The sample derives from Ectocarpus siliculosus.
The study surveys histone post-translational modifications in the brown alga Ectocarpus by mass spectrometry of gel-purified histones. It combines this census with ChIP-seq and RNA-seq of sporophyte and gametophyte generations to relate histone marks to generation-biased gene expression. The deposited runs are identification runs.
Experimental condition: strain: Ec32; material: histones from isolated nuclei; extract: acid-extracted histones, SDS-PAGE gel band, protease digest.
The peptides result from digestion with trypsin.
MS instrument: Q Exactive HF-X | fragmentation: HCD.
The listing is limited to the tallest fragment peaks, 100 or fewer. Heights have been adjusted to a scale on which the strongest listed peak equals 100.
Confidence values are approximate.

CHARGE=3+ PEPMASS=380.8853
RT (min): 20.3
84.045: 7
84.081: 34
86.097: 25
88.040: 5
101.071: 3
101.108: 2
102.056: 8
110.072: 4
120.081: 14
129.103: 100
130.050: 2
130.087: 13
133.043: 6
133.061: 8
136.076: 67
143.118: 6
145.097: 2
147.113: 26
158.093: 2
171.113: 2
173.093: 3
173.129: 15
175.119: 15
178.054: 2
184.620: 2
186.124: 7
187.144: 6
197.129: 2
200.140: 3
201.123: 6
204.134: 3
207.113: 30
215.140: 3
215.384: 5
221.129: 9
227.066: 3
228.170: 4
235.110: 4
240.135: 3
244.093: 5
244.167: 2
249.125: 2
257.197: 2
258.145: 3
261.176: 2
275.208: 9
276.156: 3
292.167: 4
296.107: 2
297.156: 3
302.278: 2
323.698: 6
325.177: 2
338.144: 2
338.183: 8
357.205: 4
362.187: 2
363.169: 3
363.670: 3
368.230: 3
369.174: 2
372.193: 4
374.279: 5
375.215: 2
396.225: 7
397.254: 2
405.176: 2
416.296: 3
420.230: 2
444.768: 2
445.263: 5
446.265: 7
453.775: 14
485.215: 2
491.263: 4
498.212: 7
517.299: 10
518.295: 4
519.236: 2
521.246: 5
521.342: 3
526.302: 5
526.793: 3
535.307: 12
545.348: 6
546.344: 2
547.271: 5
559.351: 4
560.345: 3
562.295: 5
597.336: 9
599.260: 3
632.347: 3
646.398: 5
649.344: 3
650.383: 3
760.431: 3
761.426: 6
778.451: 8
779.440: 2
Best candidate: AYKQEFVKK
Est. probability: 0.99
Modifications: none
Molecular formula: C54H85N13O14
Calculated mass: 1139.6339 Da
Matched intensity: 56%
Bond coverage: 8 of 8
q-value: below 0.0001
Protein: Uncharacterized protein (Esi_0223_0035, D7FRY6)
Protein positions: 107-115
Observed mass: 1139.634 Da
Order not shown by the fragments: none
Explained peaks:
y1-H2O+	129.103
imm. Y	136.076
imm. K-NH3	84.081
a2+	207.113
y1+	147.113
y7++	453.775
imm. F	120.081
y1-NH3+	130.087
y8++	535.307
y2+	275.208
y6+	778.451
imm. E	102.056
imm. E-H2O	84.045
y6-NH3+	761.426
y7-NH3++	445.263
y3+	374.279
y8-H2O++	526.302
b4+	491.263
b2+	235.110
y8+++	357.205
y5+	650.383
y6-H2O+	760.431
y8-NH3++	526.793
imm. Q	101.071
y4+	521.342
y7-H2O++	444.768
imm. K	101.108
precursor-NH3+++	375.215
y2-H2O+	257.197
y4++	261.176
int(QEF)	405.176